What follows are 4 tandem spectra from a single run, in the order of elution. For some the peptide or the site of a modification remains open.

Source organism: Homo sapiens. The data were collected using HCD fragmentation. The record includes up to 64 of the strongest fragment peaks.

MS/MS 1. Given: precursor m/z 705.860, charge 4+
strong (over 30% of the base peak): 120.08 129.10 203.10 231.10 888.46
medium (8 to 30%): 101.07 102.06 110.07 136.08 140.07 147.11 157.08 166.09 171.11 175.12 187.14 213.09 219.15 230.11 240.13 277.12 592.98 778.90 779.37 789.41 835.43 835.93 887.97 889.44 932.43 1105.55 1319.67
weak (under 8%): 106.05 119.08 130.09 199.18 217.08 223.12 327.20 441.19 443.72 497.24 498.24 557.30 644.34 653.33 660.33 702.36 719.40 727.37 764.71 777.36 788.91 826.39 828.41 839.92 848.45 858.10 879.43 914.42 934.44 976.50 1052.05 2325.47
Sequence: TETQEKNTLPTKETIEQEKRSEIS selected as M+1 (90%)
Ions assigned: immonium Q at 101.07; immonium E at 102.06; y1 at 106.05; a2 at 203.10; b2-H2O at 213.09; b2 at 231.10; internal-PTK at 327.20; internal-PTKET at 557.30; y6 at 719.40; y13^2 at 788.91; y13^2 13C at 789.41; y7 at 848.45; y15^2 at 887.97; y15^2 13C at 888.46; b8-H2O at 914.42; b8 at 932.43; y8 at 976.50; y18^2 at 1052.05; y9 at 1105.55; y11 at 1319.67

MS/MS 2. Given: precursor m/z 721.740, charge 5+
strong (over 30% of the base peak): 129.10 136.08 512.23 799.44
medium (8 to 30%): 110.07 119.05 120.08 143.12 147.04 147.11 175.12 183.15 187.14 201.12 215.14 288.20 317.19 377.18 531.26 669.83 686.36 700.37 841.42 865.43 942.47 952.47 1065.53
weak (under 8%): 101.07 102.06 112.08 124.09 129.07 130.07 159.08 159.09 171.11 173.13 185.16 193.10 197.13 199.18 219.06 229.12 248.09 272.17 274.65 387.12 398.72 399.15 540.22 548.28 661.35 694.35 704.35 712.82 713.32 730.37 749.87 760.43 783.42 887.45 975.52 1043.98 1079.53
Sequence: KYPMEHGIITN[Deamidated]WDDMEKIWHHTFYNELR (80%); or KYPMEHGIITNWDDMEKIWHHTFYNELR selected as M+1 (10%)
Ions assigned for the leading candidate: immonium E at 102.06; immonium H at 110.07; immonium F at 120.08; immonium Y at 136.08; immonium W at 159.09; y1 at 175.12; y2 at 288.20; y8-H2O^2 at 531.26; y5 at 694.35; y11-NH3^2 at 749.87; y6 at 841.42; y7 at 942.47; y14^2 at 952.47; y8 at 1079.53

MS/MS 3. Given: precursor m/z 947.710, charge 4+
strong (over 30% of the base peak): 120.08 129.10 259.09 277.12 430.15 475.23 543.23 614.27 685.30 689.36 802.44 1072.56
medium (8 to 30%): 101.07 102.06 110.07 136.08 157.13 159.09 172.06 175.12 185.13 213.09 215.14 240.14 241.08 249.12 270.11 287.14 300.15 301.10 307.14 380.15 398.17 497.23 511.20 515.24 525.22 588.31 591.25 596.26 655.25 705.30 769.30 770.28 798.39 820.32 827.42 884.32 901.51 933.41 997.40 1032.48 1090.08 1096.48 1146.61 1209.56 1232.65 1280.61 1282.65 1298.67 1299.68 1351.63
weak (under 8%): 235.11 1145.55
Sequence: ALDFEQEMATAASSSSLEKSYELPDGQVITIGNER selected as M+1 (85%)
Ions assigned: immonium Q at 101.07; immonium E at 102.06; immonium F at 120.08; immonium Y at 136.08; a2 at 157.13; y1 at 175.12; b2 at 185.13; internal-PDG at 270.11; y2-NH3 at 287.14; b3 at 300.15; internal-PDGQ at 398.17; y4 at 475.23; internal-PDGQV at 497.23; y5 at 588.31; y6 at 689.36; y7 at 802.44; y8 at 901.51; y19-NH3^2 at 1072.56; y12 at 1298.67; y12 13C at 1299.68

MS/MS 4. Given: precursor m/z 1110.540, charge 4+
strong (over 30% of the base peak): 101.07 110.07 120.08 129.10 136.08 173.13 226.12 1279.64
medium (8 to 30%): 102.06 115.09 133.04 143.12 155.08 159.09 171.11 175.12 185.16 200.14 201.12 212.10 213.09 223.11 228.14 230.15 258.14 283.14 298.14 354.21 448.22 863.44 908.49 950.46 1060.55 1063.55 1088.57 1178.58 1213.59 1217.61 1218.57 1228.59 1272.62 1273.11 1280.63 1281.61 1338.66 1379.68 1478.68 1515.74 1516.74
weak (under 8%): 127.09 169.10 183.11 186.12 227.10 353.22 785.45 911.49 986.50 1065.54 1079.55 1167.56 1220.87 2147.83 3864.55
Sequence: SLGPQVAEGENVFGVC[Carbamidomethyl]HIFASFNDTFVHVTDLSGKETIC[Carbamidomethyl]R selected as M+1 (80%)
Ions assigned: immonium Q at 101.07; immonium E at 102.06; immonium H at 110.07; immonium F at 120.08; immonium C(cam) at 133.04; a2 at 173.13; y1 at 175.12; b2-H2O at 183.11; b2 at 201.12; a3 at 230.15; b3 at 258.14; internal-GPQ at 283.14; y7 at 863.44; y8 at 950.46; y9 at 1063.55; y10 at 1178.58; y22^2 at 1272.62; y11 at 1279.64; y13 at 1515.74; y13 13C at 1516.74